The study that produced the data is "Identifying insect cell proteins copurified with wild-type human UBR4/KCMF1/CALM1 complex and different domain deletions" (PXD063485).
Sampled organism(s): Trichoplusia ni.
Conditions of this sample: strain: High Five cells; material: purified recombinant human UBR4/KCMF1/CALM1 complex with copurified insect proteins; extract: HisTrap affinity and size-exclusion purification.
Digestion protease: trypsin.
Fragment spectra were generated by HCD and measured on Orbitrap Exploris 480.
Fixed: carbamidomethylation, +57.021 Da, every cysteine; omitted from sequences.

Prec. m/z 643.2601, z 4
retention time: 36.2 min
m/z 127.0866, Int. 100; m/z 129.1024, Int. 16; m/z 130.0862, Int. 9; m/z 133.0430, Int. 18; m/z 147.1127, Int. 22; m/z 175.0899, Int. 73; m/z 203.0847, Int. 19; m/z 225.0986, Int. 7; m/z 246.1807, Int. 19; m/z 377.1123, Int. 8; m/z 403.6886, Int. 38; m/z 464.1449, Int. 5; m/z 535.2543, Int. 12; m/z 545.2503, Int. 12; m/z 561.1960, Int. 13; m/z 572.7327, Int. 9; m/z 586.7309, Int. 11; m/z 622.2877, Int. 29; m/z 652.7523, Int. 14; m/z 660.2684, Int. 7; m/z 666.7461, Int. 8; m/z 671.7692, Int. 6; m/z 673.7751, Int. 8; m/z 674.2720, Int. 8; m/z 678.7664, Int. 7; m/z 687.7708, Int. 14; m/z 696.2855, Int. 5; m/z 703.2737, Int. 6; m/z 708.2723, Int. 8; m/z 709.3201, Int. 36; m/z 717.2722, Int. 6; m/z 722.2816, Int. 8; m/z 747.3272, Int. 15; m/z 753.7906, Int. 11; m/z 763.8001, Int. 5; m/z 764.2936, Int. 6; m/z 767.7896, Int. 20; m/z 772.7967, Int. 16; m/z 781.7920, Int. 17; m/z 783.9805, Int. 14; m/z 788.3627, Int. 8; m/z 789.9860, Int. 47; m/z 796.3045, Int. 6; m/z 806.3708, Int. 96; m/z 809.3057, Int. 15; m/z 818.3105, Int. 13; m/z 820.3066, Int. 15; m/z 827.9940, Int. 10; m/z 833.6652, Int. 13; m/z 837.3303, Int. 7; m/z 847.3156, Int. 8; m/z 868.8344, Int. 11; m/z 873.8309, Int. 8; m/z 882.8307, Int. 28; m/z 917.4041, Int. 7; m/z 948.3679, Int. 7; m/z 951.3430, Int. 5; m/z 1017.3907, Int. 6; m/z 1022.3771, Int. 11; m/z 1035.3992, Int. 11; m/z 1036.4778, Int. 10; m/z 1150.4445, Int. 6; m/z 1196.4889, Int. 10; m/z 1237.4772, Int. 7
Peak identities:
147.1127 → y1 +K
246.1807 → y2 +V
535.2543 → y4 +CE
622.2877 → y5 +S
709.3201 → y6 +S
806.3708 → y7 +P
403.6886 → y7²⁺
1196.4889 → y10 +CTE
789.9860 → y19³⁺
833.6652 → y20³⁺ +M
203.0847 → b2 +AM
747.3272 → b6
1022.3771 → b8 +CD
1150.4445 → b9 +Q
1237.4772 → b10 +S
687.7708 → b11²⁺ +H
767.7896 → b12²⁺ +C
818.3105 → b13²⁺ +T
882.8307 → b14²⁺ +E
129.1024 → y1-H2O
130.0862 → y1-NH3
788.3627 → y7-H2O
917.4041 → y8-H2O
678.7664 → b11-H2O²⁺
809.3057 → b13-H2O²⁺
873.8309 → b14-H2O²⁺
175.0899 → a2
225.0986 → int. SH
377.1123 → int. SCE
464.1449 → int. SSCE
545.2503 → int. CRID
561.1960 → int. PSSCE
660.2684 → int. PSSCEV
133.0430 → imm C(cam)
Assignment: AMCRIDCDQSHCTEPSSCEVK, confident, 99%
Modified residues: only the fixed ones
Precursor error: -0.4 ppm
Cleavages seen: 15 of 20
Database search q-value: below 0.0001
From protein: NFX1-type zinc finger-containing protein 1-like (LOC113498514, A0A7E5W1E6)
Residues: 1482-1502
Protein's organism: Trichoplusia ni
Neutral mass: 2569.011 Da
Order not shown by the fragments: C3-D6, C7-D8, C18-E19